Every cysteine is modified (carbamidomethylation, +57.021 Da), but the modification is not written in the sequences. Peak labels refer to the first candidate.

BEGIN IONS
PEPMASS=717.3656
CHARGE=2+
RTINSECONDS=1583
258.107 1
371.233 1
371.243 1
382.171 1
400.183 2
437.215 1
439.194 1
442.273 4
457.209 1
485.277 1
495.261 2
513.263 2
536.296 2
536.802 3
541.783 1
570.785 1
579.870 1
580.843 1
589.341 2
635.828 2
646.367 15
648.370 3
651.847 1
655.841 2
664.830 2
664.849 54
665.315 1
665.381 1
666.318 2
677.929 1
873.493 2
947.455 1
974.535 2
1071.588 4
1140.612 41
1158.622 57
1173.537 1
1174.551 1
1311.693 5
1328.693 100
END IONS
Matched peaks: y3 (371.243), y4 (442.273), y5 (589.341), y6 (646.367), y8 (873.493), y9 (974.535), y10 (1071.588), y10²⁺ (536.296), y11 (1158.622), y11-H2O (1140.612), int(SPTN) (400.183)
Rank 1: GSMSPTNIGFAPVR
Confidence: 0.99
Modifications: none | Error: +2.3 ppm | Matched intensity: 40% | Backbone bonds with an ion: 8 of 13 | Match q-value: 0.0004 | Neutral mass: 1432.717 Da | Peptide ends: one end was not made by the enzyme | Order not fixed by the main ion series: G1-M3, N7-I8, P12-R14

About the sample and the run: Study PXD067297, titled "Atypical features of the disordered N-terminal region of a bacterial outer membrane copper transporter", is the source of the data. Sample species: Caulobacter vibrioides NA1000. Protease for the digest: trypsin. Acquisition was done on timsTOF Pro.